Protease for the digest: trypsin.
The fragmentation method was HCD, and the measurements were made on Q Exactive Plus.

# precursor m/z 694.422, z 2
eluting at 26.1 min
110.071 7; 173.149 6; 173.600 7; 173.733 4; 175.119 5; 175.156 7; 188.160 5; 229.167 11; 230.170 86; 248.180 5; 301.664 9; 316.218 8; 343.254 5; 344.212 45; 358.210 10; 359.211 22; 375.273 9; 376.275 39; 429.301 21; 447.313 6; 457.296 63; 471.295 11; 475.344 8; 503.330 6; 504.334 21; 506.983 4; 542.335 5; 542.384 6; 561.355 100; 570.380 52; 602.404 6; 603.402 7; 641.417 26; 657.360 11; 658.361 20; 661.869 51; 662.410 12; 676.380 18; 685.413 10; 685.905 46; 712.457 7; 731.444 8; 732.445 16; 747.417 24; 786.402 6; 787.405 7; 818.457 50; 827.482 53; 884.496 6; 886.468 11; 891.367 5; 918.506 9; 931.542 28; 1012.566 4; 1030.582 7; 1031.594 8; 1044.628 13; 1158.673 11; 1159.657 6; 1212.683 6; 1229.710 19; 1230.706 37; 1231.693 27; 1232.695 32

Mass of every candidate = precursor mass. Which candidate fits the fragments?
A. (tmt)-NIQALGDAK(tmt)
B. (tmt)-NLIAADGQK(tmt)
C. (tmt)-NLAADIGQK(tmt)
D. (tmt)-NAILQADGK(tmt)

B, i.e. (tmt)-NLIAADGQK(tmt). b and y ions with a match: 8 for A, 16 for B, 10 for C and 6 for D.

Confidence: almost certain, 99%
Interpreted peaks:
| m/z | ion |
|---|---|
| 230.17 | tag ion |
| 316.22 | a1 |
| 344.21 | b1 |
| 376.28 | y1 |
| 429.30 | a2 |
| 457.30 | b2 |
| 504.33 | y2 |
| 542.38 | a3 |
| 561.36 | y3 |
| 570.38 | b3 |
| 641.42 | b4 |
| 676.38 | y4 |
| 685.41 | precursor-H2O^2 |
| 685.91 | precursor-NH3^2 |
| 712.46 | b5 |
| 747.42 | y5 |
| 818.46 | y6 |
| 827.48 | b6 |
| 884.50 | b7 |
| 931.54 | y7 |
| 1012.57 | b8 |
| 1044.63 | y8 |
Likely co-fragmented peptide: (tmt)-EIADEVGAK(tmt) (2+), giving y2 447.31, y4 603.40, b4 658.36, y5 732.45, b5 787.41, b6 886.47, y7 918.51, y8 1031.59